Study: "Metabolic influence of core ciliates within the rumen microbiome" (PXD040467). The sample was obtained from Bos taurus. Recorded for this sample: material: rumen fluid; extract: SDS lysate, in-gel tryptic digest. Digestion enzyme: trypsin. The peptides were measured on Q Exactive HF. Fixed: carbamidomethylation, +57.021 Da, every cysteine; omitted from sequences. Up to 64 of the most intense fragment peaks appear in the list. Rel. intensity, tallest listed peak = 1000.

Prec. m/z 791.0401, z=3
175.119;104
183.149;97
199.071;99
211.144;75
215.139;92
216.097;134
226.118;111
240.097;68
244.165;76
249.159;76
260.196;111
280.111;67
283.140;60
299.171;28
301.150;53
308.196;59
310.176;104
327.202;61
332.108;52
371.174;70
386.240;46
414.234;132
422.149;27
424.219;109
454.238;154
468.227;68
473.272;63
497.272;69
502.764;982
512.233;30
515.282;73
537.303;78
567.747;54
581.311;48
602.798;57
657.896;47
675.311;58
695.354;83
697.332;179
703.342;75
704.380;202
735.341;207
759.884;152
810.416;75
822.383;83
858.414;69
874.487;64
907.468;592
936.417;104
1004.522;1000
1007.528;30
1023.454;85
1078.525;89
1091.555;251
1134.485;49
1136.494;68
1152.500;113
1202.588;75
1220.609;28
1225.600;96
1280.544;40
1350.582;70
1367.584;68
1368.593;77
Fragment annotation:
310.176,y2 +YK
424.219,y3 +N
537.303,y4 +L
697.332,y5 +C
810.416,y6 +L
907.468,y7 +P
454.238,y7(2+)
1004.522,y8 +P
502.764,y8(2+)
1091.555,y9 +S
301.150,b3 +DKG
414.234,b4 +L
515.282,b5 +T
675.311,b6 +C
822.383,b7 +F
936.417,b8 +N
1023.454,b9 +S
512.233,b9(2+)
1152.500,b10 +E
1280.544,b11 +Q
1367.584,b12 +S
1202.588,y10-17
226.118,b2-18
283.140,b3-18
497.272,b5-18
1134.485,b10-18
567.747,b10-18(2+)
386.240,a4
183.149,internal-PL-28
211.144,internal-PL
215.139,internal-LT
216.097,internal-QS
308.196,internal-PPL
371.174,internal-PLC
422.149,internal-CFN
468.227,internal-PPLC
581.311,internal-PPLCL
695.354,internal-PPLCLN
1368.593,b12+i
Possible peptides:
- DKGLTCFNSEQSPPLCLNYK	secure, 99%
Mods: only the fixed ones; Theoretical neutral mass: 2370.0984 Da; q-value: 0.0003; From protein: Mucin-5B (MUC5B, F2FB42); Measured neutral mass: 2370.098 Da